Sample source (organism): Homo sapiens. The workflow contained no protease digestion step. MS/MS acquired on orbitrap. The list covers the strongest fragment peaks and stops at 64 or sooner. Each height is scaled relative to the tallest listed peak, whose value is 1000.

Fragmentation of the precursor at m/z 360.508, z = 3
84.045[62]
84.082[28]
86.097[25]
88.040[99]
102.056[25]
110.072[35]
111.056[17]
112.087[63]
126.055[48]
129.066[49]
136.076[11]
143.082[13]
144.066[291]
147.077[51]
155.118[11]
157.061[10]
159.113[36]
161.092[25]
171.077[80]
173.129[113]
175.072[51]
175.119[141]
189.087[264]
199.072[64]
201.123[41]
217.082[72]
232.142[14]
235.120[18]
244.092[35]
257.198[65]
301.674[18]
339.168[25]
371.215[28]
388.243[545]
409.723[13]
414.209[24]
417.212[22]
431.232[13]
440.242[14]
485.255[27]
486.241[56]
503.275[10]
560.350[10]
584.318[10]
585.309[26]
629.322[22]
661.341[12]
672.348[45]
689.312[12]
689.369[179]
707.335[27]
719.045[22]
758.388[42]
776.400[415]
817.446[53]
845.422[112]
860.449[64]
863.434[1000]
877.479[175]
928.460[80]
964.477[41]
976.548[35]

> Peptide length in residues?
Residues: 10.

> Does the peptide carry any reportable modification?
Negative.

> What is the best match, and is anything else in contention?
* DTSSSVDGRR, probability 0.99

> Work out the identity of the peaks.
88.040: a1; 112.087: R-NH3 immonium; 147.077: internal-SS-CO; 157.061: internal-SS-H2O; 175.072: internal-SS; 175.119: y1; 189.087: a2; 199.072: b2-H2O; 217.082: b2; 301.674: y5^2; 371.215: y3-NH3; 388.243: y3; 485.255: y4-H2O; 486.241: y4-NH3; 503.275: y4; 584.318: y5-H2O; 585.309: y5-NH3; 672.348: y6-NH3; 689.369: y6; 758.388: y7-H2O; 776.400: y7; 845.422: y8-H2O; 863.434: y8; 964.477: y9

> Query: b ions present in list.
b2.

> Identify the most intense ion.
The peak at m/z 863.434 is assigned to y8, which represents the last 8 residues (SSSVDGRR), charge 1+.

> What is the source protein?
PHD finger protein 14 (PHF14, O94880), residues 599 to 608.